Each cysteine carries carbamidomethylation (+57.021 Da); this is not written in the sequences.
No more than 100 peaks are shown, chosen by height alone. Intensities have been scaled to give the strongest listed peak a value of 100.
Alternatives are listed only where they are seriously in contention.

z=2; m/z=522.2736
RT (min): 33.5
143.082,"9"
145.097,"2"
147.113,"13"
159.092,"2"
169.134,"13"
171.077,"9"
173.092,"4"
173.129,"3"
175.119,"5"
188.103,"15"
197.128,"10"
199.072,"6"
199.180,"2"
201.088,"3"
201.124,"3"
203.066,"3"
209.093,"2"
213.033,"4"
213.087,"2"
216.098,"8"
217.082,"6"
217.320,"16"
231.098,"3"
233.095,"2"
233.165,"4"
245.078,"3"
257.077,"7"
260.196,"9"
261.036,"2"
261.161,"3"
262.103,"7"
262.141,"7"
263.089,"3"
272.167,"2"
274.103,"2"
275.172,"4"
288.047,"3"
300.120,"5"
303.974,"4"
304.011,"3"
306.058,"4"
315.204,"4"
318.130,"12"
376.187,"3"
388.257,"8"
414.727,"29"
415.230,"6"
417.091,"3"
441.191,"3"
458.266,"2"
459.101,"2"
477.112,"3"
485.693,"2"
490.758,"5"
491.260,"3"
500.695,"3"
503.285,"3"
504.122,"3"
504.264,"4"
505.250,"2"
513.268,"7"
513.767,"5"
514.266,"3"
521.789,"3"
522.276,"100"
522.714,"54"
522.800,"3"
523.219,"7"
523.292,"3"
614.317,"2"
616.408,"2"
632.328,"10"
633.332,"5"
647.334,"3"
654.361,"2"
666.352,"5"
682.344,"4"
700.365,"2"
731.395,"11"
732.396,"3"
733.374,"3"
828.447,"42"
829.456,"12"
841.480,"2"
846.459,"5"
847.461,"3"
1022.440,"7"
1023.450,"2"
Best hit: NTPVEDLGAK [firm]
Modifications: none
Monoisotopic mass: 1042.5295 Da
Mass error: +3.0 ppm
Matched intensity: 47%
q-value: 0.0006
From protein: TBC1 domain family member 9B (TBC1D9B, A7MBG5)
Position in protein: 462-471
Organism: Bos taurus
Measured neutral mass: 1042.533 Da
Order not shown by the fragments: N1-T2, G8-A9
Fragment annotation: 147.113 y1; 188.103 a2; 199.072 b2-NH3; 201.124 y2-NH3; 216.098 b2; 275.172 y3; 388.257 y4; 414.727 y8++; 415.230 y8++ 13C; 503.285 y5; 513.268 precursor-H2O++; 513.767 precursor-H2O++ 13C; 514.266 precursor-H2O++ 13C2; 522.276 precursor++; 614.317 y6-H2O; 632.328 y6; 633.332 y6 13C; 731.395 y7; 732.396 y7 13C; 828.447 y8; 829.456 y8 13C

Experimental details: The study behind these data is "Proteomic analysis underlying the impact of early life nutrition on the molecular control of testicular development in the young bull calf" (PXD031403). Sample organism: Bos taurus. Sample details: material: testes parenchyma. Digestion was done with trypsin. Spectra were recorded on Q Exactive using HCD fragmentation.